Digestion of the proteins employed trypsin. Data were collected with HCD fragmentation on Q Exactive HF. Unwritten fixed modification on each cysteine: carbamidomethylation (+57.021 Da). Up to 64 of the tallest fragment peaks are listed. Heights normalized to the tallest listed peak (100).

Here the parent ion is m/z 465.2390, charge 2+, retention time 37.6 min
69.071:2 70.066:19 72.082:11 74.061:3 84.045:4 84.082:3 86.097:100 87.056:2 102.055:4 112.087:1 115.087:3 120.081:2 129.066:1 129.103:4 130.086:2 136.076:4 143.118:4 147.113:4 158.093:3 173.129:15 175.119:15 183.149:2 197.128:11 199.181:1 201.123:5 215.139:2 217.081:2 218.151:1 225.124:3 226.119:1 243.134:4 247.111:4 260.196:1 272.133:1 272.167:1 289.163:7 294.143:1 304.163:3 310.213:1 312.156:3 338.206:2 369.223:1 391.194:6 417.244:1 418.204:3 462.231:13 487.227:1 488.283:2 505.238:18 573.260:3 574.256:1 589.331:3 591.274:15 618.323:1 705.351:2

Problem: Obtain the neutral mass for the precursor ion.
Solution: Applying (m/z − 1.00728) × 2 yields 928.463 Da.

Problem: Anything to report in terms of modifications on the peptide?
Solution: Yes: cyclisation to pyroglutamate on the N-terminus.

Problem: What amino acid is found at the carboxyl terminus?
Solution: It is arginine (R).

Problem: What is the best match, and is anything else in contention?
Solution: [Gln->pyro-Glu]-QISLSENR
Chance of being right: 99%

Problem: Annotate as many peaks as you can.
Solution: 175.119 (y1), 289.163 (y2), 418.204 (y3), 505.238 (y4), 618.323 (y5), 705.351 (y6), 225.124 (b2), 312.156 (b3), 158.093 (y1-NH3), 272.133 (y2-NH3), 487.227 (y4-H2O), 294.143 (b3-H2O), 84.045 (a1), 197.128 (a2), 173.129 (internal IS-CO), 201.123 (internal IS), 217.081 (internal SE), 86.097 (imm(L/I)), 87.056 (imm(N)), 102.055 (imm(E)), 112.087 (imm(R-NH3))

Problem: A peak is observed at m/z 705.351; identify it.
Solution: The signal at m/z 705.351 is annotated y6: the last 6 residues (SLSENR), charge 1+.